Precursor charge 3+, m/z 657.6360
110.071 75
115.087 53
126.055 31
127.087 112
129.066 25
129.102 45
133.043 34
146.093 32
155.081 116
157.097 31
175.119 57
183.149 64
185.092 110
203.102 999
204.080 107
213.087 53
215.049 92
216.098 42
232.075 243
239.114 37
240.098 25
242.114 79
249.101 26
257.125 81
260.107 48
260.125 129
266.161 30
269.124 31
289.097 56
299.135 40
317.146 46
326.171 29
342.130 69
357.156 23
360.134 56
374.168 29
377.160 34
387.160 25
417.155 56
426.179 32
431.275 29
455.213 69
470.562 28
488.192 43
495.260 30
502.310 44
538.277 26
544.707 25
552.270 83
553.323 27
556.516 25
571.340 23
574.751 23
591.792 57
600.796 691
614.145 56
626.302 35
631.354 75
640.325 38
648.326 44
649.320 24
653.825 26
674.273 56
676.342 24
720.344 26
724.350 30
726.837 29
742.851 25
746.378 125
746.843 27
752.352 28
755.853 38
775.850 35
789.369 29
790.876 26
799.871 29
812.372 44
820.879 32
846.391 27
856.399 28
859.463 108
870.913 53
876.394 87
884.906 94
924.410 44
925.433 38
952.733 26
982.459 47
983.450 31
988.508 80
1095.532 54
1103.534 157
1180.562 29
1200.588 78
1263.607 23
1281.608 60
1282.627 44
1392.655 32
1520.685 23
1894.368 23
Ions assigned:
203.10	y2+ +PS
260.13	y3+ +G
317.15	y4+ +G
374.17	y5+ +G
649.32	y13++
232.08	b2+ +AC(+57.02)
360.13	b3+ +Q
488.19	b4+ +Q
674.27	b5+ +W
924.41	b7+ +LH
1180.56	b9+ +KQ
626.30	b10++ +A
755.85	b12++ +MQ
856.40	b15++ +SGG
884.91	b16++ +G
185.09	y2-H2O+
242.11	y3-H2O+
299.14	y4-H2O+
746.84	b12-H2O++
876.39	b16-NH3++
204.08	a2+
269.12	internal GGGP
417.16	internal C(+57.02)QQ
110.07	immonium H
133.04	immonium C(cam)
Top hit: AC(+57.02)QQWLHKQAMQSGGGPS, probability 0.99
Mods: carbamidomethylation on C2 | Calculated mass: 1969.8887 Da | Precursor error: -1.3 ppm | Share of listed intensity explained: 38% | Bonds covered: 12 of 17 | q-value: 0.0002 | Specificity: one end was not made by the enzyme | Residues the ladder does not order: A1-C2, L6-H7, K8-Q9, M11-Q12, P17-S18

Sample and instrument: Conditions of this sample: organism: Brassica napus; material: rapeseed protein isolate; extract: alkaline extraction, acid precipitation, soluble at pH 7.2, ultrafiltration 3 kDa. Protease: trypsin. MS instrument: Orbitrap Exploris 480 | fragmentation: HCD.